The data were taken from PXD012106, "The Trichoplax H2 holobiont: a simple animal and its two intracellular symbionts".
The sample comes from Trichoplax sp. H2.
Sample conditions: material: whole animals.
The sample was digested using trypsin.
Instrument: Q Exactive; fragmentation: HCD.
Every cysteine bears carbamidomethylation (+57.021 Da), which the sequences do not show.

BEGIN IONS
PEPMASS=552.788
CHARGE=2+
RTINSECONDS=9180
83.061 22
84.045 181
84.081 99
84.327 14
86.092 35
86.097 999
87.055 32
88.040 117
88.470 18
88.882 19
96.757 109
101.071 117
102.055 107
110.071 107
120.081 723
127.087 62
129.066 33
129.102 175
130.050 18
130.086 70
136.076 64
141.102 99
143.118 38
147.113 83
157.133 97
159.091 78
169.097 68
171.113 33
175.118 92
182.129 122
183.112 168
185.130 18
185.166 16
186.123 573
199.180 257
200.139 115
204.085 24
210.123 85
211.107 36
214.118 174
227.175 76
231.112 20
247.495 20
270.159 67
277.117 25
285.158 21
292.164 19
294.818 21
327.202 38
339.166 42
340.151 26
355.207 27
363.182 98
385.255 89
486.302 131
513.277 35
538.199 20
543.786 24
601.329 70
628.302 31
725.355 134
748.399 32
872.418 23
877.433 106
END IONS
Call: QVEFDTPIR (99%)
Elemental formula: C49H77N13O16 | Share of listed intensity explained: 48% | Bonds covered: 6 of 8 | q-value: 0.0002 | Protein match: FACT complex subunit (TRIADDRAFT_18255, B3RJ01) | Position in protein: 784-792 | Residues whose order the peaks leave open: Q1-V2, P7-I8
Fragment ions:
- y1, 175.118
- y3, 385.255
- y4, 486.302
- y5, 601.329
- y6, 748.399
- y7, 877.433
- y5-18^2, 292.164
- b2-18, 210.123
- b2-17, 211.107
- b3-18, 339.166
- b3-17, 340.151
- a1, 101.071
- a2, 200.139
- prec-18^2, 543.786
- int(EF), 277.117
- immonium E-18, 84.045
- immonium L/I, 86.097
- immonium D, 88.040
- immonium E, 102.055
- immonium F, 120.081
Further peaks fit a co-eluting peptide: NVIIWGNHSSTQFPDASHAK (4+), giving y1 147.113, b2 214.118, b3 327.202, y3 355.207, y5 513.277, y6 628.302, y7 725.355, y8 872.418